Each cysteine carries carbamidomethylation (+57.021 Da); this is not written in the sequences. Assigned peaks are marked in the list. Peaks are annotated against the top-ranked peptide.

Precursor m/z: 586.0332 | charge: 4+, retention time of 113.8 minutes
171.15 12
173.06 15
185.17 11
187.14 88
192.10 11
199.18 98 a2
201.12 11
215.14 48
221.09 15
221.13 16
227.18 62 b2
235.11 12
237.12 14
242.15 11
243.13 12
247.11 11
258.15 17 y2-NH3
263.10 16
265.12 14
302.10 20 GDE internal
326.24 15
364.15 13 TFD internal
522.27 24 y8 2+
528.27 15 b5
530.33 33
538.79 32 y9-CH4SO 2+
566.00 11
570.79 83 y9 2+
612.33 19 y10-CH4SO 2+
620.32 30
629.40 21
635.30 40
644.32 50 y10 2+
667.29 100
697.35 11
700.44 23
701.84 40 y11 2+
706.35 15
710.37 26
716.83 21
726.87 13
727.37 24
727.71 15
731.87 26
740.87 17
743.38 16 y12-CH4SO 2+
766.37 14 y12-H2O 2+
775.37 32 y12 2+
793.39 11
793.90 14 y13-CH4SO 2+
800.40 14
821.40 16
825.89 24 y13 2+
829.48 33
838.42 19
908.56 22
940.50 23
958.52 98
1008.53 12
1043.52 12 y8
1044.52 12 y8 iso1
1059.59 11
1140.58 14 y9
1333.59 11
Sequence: LLGDEYTFDFPPHHHM(ox)IQK - highly likely, 90%
Monoisotopic mass: 2340.0997 Da
Explained intensity: 37%
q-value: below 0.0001
Precursor neutral mass: 2340.104 Da

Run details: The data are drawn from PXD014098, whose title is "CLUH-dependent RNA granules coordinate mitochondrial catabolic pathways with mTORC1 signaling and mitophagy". The sample was prepared from Mus musculus. Sample conditions: material: primary hepatocytes; genotype: liver-specific Cluh knockout. Digested with trypsin. Fragmentation by HCD; spectra measured on Q Exactive.